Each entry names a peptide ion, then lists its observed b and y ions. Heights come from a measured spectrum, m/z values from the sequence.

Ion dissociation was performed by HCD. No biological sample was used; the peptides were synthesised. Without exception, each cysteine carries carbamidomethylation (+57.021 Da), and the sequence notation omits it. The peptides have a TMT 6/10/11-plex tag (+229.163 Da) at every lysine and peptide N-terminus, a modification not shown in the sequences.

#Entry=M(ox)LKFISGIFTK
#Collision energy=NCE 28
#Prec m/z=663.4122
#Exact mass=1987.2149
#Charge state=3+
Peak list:
376.28 509 y1
377.21 100 b1
424.28 180 b3^2
477.32 470 y2
497.81 330 y7^2
554.35 500 b5^2
597.87 280 b6^2
624.39 809 y3
626.38 290 b7^2
682.92 490 b8^2
737.48 130 y4
749.97 190 y9^2
756.46 150 b9^2
794.50 410 y5
806.52 320 y10^2
881.53 999 y6
994.62 250 y7
1141.68 180 y8
END

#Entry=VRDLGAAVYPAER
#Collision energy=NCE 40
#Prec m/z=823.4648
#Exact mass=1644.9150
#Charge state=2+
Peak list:
175.12 999 y1
304.16 60 y2
329.24 190 b1
421.26 110 b6^2
456.78 320 b7^2
472.25 290 y4
485.34 130 b2
506.31 210 b8^2
587.84 160 b9^2
600.37 190 b3
635.31 110 y5
659.35 50 y12^2
671.89 50 b11^2
734.38 60 y6
805.42 80 y7
841.51 80 b6
912.55 280 b7
933.48 130 y9
1011.61 190 b8
1046.56 240 y10
1161.59 100 y11
1174.68 90 b9
1471.81 50 b12
END

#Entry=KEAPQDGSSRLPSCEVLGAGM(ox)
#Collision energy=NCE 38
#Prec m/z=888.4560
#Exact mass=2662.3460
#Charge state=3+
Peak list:
166.05 769 y1
223.07 999 y2
294.11 170 y3
294.22 50 b1^2
351.13 150 y4
358.74 340 b2^2
394.26 270 b3^2
442.78 20 b4^2
464.22 110 y5
506.81 100 b5^2
564.33 509 b6^2
587.43 210 b1
592.84 40 b7^2
636.35 40 b8^2
716.47 290 b2
757.92 200 b10^2
787.51 250 b3
814.46 100 b11^2
974.45 120 y19^2
986.52 60 b14^2
1051.04 869 b15^2
1100.58 350 b16^2
1127.65 320 b6
1157.12 160 b17^2
1185.63 270 b18^2
1221.15 80 b19^2
1249.66 30 b20^2
END

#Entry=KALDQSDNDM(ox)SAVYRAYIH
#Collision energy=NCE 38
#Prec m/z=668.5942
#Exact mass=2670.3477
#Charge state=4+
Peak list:
156.08 999 y1
269.16 80 y2
294.22 50 b1^2
329.74 80 b2^2
386.28 100 b3^2
432.22 10 y3
443.79 709 b4^2
461.25 10 y7^2
496.77 20 y8^2
503.26 10 y4
507.82 180 b5^2
551.34 90 b6^2
587.43 40 b1
608.85 310 b7^2
658.47 20 b2
659.36 20 y5
665.87 120 b8^2
723.39 310 b9^2
723.71 30 b15^3
747.38 20 b16^3
796.90 20 b10^2
801.74 10 b17^3
822.43 80 y6
886.58 40 b4
921.49 60 y7
925.47 10 b13^2
992.53 40 y8
1079.56 70 y9
1216.69 10 b7
END

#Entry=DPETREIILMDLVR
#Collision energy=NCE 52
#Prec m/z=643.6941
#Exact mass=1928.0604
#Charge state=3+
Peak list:
175.12 919 y1
274.19 80 y2
345.20 999 b1
387.27 460 y3
414.72 70 b5^2
442.25 140 b2
479.25 120 b6^2
502.30 50 y4
535.79 100 b7^2
571.29 240 b3
592.33 80 b8^2
633.34 60 y5
648.87 30 b9^2
672.34 40 b4
714.39 10 b10^2
746.42 60 y6
771.91 20 b11^2
859.51 50 y7
1101.63 30 y9
END

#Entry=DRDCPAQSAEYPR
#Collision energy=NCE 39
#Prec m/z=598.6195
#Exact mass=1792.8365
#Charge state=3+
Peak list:
175.12 420 y1
251.15 120 b2^2
272.17 340 y2
308.67 999 b3^2
345.20 120 b1
388.68 260 b4^2
435.24 559 y3
437.21 140 b5^2
472.73 240 b6^2
509.75 20 y9^2
536.76 360 b7^2
564.28 140 y4
580.27 360 b8^2
615.79 320 b9^2
635.31 180 y5
680.31 719 b10^2
722.35 380 y6
725.33 80 y12^2
761.84 120 b11^2
810.37 60 b12^2
850.41 180 y7
921.44 80 y8
944.45 20 b6
1018.50 120 y9
1178.53 60 y10
END

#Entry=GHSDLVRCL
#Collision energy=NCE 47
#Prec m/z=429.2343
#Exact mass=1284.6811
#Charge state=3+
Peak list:
132.10 40 y1
212.63 500 b2^2
256.14 140 b3^2
287.19 999 b1
292.13 200 y2
313.66 390 b4^2
370.20 10 b5^2
388.21 30 y6^2
424.25 430 b2
448.23 160 y3
511.28 50 b3
547.30 380 y4
626.31 190 b4
660.39 120 y5
739.39 20 b5
775.41 30 y6
862.45 20 y7
END

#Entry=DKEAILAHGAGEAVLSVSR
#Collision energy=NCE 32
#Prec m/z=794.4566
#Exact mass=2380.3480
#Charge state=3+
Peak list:
175.12 280 y1
262.15 60 y2
345.20 120 b1
351.73 20 b2^2
361.22 60 y3
416.25 370 b3^2
448.25 80 y4
451.77 779 b4^2
508.31 849 b5^2
561.34 120 y5
564.86 739 b6^2
591.81 200 y12^2
600.37 480 b7^2
627.33 30 y13^2
660.40 100 y6
668.90 140 b8^2
683.88 10 y14^2
697.41 160 b9^2
731.44 270 y7
732.93 50 b10^2
740.42 10 y15^2
761.44 70 b11^2
825.96 100 b12^2
831.50 200 b3
860.48 110 y8
861.48 150 b13^2
902.53 320 b4
911.02 30 b14^2
917.51 300 y9
988.54 260 y10
1015.62 370 b5
1019.09 20 y18^2
1045.56 999 y11
1104.13 40 b18^2
1128.70 280 b6
1182.62 300 y12
1199.74 250 b7
1253.66 210 y13
1366.74 120 y14
1479.83 30 y15
1550.86 30 y16
END